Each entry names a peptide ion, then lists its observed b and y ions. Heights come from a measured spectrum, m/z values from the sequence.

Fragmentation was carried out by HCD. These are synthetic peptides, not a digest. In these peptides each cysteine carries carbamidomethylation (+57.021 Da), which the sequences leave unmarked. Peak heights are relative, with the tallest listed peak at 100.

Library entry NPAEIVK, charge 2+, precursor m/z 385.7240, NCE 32
147.1128	100	y1
212.1030	9	b2
246.1812	71	y2
283.1401	3	b3
328.7025	77	y6++
359.2653	23	y3
412.1827	7	b4
488.3079	22	y4
559.3450	54	y5
656.3978	16	y6

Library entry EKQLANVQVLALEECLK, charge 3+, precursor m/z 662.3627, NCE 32
147.1128	8	y1
258.1448	4	b2
260.1969	6	y2
386.2034	6	b3
392.2216	6	b7++
396.2020	8	y6++
420.2275	20	y3
456.2509	12	b8++
488.2626	4	y8++
499.2875	5	b4
505.7851	13	b9++
549.2701	28	y4
562.3271	3	b10++
570.3246	5	b5
678.3127	50	y5
684.3675	15	b6
783.4359	13	b7
791.3968	66	y6
862.4339	100	y7
863.4456	44	b15++
911.4945	23	b8
975.5179	63	y8
1010.5629	20	b9
1074.5863	29	y9
1123.6470	3	b10
1194.6841	4	b11
1202.6449	4	y10

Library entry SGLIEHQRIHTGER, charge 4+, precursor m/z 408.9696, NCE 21
145.0608	11	b2
231.6190	2	y4++
258.1448	7	b3
361.1830	2	y3
378.5356	8	y9+++
391.2159	2	b10+++
421.5498	20	y10+++
459.2445	89	y11+++
462.2307	3	y4
496.9392	81	y12+++
498.7703	6	y8++
515.9464	100	y13+++
567.2997	8	y9++
586.3202	2	b10++
631.8210	10	y10++
688.3631	4	y11++

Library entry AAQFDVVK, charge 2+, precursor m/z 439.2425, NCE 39
143.0815	70	b2
147.1128	100	y1
246.1812	88	y2
271.1401	6	b3
345.2496	33	y3
460.2766	35	y4
607.3450	48	y5
735.4036	10	y6
806.4407	5	y7

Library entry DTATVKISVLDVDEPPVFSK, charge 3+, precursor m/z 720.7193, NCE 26
147.1128	4	y1
217.0819	11	b2
234.1448	9	y2
288.1190	4	b3
337.6972	14	y6++
381.2133	16	y3
389.1667	6	b4
458.2609	2	b9++
488.2351	4	b5
509.2662	1	y9++
514.8030	3	b10++
572.3164	11	b11++
577.3344	11	y5
674.3872	100	y6
679.3641	1	b13++
729.4141	10	b7
803.4298	23	y7
816.4462	8	b8
836.9614	4	y15++
886.4957	3	y16++
915.5146	18	b9
918.4567	69	y8
937.0195	5	y17++
972.5380	8	y18++
1017.5251	13	y9
1028.5986	8	b10
1132.5521	18	y10
1143.6256	49	b11
1242.6940	4	b12
1245.6361	4	y11
1357.7209	4	b13
1486.7635	4	b14

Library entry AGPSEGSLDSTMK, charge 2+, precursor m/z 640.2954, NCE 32
129.0659	4	b2
147.1128	12	y1
226.1186	7	b3
278.1533	11	y2
313.1506	4	b4
379.2010	8	y3
442.1932	5	b5
466.2330	26	y4
576.2661	100	y11++
581.2599	18	y5
604.7768	14	y12++
694.3440	13	y6
781.3760	19	y7
838.3975	94	y8
967.4401	43	y9
1054.4722	62	y10
1151.5249	5	y11

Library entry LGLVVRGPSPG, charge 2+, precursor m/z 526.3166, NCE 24
171.1128	15	b2
173.0921	98	y2
260.1241	3	y3
284.1969	53	b3
357.1768	3	y4
383.2653	29	b4
384.7218	8	y8++
414.1983	14	y5
440.2742	6	b9++
441.2638	27	y9++
469.7745	8	y10++
482.3337	8	b5
488.8005	5	b10++
570.2994	32	y6
638.4348	18	b6
669.3679	100	y7
695.4563	3	b7
768.4363	65	y8
879.5411	67	b9
881.5203	12	y9
938.5418	26	y10

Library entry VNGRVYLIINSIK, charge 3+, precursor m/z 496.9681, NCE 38
136.0737	63	Y immonium
147.1128	84	y1
214.1186	8	b2
260.1969	43	y2
347.2289	51	y3
427.2412	44	b4
461.2718	68	y4
526.3096	21	b5
574.3559	100	y5
638.3928	29	y11++
687.4399	47	y6
689.3729	83	b6
695.4142	57	y12++
800.5240	16	y7
802.4570	77	b7
915.5411	15	b8
963.5873	4	y8

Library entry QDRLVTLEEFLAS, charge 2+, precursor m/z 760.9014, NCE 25
106.0499	1	y1
177.0870	7	y2
290.1711	5	y3
400.1939	1	b3
437.2395	3	y4
478.2640	10	b8++
513.2780	2	b4
542.7853	100	b9++
566.2820	2	y5
612.3464	14	b5
616.3195	98	b10++
672.8615	30	b11++
708.3801	11	b12++
713.3940	6	b6
826.4781	13	b7
955.5208	12	b8
1084.5634	43	b9
1231.6317	38	b10
1344.7158	9	b11

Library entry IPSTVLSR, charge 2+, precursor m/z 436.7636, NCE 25
211.1441	6	b2
262.1510	1	y2
375.2350	4	y3
380.2216	100	y7++
474.3035	4	y4
575.3511	7	y5
662.3832	22	y6
759.4359	17	y7

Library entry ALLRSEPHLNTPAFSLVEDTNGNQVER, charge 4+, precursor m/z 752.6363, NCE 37
175.1190	61	y1
304.1616	33	y2
403.2299	19	y3
452.7536	44	b8++
454.3136	6	b4
509.2956	27	b9++
531.2885	21	y4
566.3171	60	b10++
616.8409	75	b11++
645.3315	17	y5
665.3673	14	b12++
670.3882	77	b6
700.8859	100	b13++
702.3529	74	y6
731.3831	7	b20+++
767.4410	10	b7
774.4201	45	b14++
816.3959	61	y7
817.9361	26	b15++
874.4781	13	b16++
904.4999	44	b8
917.4435	50	y8
1017.5840	31	b9
1032.4705	51	y9
1131.6270	18	b10
1161.5131	45	y10
1232.6746	32	b11
1260.5815	15	y11